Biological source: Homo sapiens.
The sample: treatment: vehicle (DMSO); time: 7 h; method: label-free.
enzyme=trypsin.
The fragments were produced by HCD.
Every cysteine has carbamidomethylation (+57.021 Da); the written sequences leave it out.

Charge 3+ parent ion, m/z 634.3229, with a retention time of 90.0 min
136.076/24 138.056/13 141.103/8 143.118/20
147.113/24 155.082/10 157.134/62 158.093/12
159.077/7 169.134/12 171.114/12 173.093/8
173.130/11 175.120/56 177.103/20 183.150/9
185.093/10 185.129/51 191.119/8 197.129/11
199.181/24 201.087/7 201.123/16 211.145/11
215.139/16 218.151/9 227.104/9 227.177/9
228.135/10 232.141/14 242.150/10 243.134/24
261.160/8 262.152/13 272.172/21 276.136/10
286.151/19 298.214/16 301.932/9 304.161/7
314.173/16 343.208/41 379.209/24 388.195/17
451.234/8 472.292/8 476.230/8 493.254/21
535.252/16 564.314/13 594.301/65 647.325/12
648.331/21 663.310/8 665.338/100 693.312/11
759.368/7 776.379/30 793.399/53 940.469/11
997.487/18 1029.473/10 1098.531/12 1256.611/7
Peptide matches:
1. ALLEAFGTTGFQATNFGR 0.99
Mods: none | Elemental formula: C86H129N23O26 | Calculated monoisotopic mass: 1899.9479 Da | Mass error: -0.5 ppm | Observed mass: 1899.947 Da | Order taken from the database: A1-L2, E4-F6, G7-T8
Ions assigned: internal-AT-H2O (155.082); a2 (157.134); y1-NH3 (158.093); internal-GT (159.077); internal-AT (173.093); y1 (175.120); b2 (185.129); internal-LL-CO (199.181); internal-EA (201.087); internal-LE-CO (215.139); internal-LL (227.177); y2 (232.141); internal-LE (243.134); internal-FQ (276.136); b3 (298.214); internal-LEA (314.173); y3 (379.209); y7-H2O++ (388.195); y4-NH3 (476.230); y4 (493.254); y5 (594.301); y6-H2O (647.325); y6 (665.338); y7 (793.399); y8 (940.469); y9 (997.487); y10 (1098.531); y12 (1256.611)